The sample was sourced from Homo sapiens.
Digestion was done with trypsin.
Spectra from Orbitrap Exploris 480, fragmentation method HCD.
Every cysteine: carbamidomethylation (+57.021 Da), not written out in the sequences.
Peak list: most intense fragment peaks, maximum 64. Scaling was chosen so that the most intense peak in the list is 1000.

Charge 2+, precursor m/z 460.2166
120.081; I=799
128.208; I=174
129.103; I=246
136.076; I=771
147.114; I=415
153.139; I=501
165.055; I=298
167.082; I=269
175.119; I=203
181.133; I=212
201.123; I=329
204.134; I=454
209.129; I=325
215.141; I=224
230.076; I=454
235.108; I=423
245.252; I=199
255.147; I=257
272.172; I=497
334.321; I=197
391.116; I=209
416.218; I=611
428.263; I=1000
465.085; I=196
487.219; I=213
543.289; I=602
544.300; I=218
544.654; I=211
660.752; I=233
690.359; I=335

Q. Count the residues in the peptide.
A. It contains 9 residues.

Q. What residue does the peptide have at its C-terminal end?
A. Arginine, i.e. R.

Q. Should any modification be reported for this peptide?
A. No reportable modification.

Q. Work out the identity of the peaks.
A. 120.081 is immonium F, 175.119 is y1, 230.076 is b3, 255.147 is y2-17, 272.172 is y2, 428.263 is y4, 543.289 is y5, 690.359 is y6

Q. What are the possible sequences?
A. GGDFDGVPR
Assignment confidence: 0.99